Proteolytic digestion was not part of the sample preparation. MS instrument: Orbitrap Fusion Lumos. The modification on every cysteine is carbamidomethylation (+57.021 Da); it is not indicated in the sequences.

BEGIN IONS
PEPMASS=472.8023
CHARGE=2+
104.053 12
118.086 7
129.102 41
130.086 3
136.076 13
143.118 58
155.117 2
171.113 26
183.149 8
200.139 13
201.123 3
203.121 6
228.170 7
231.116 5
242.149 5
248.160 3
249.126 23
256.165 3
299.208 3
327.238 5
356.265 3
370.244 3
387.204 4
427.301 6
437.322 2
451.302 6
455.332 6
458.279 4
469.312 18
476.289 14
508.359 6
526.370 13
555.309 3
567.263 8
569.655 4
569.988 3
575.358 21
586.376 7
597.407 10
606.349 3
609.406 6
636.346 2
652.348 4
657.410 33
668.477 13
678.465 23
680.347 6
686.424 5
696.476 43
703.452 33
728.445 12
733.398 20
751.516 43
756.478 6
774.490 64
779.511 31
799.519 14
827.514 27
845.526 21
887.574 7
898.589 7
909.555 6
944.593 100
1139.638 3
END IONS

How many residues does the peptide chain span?
Length: 9 residues.

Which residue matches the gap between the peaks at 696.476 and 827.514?
That is a gap of 131.038, so it matches methionine (M) (residue mass 131.040).

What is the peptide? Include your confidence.
GLAKVKVMV - firm

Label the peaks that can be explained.
ion	m/z
immonium M	104.053
y1	118.086
a2	143.118
b2	171.113
internal AK	200.139
internal KV	228.170
y2-H2O	231.116
b3	242.149
y2	249.126
b6++	299.208
internal VKV	327.238
internal KVK	356.265
b4	370.244
internal AKVK	427.301
b5-H2O	451.302
internal KVKV	455.332
y4-H2O	458.279
b5	469.312
y4	476.289
y5	575.358
b6	597.407
a7	668.477
b7-H2O	678.465
y6-NH3	686.424
b7	696.476
y6	703.452
y7	774.490
a8	799.519
b8	827.514
y8	887.574
p	944.593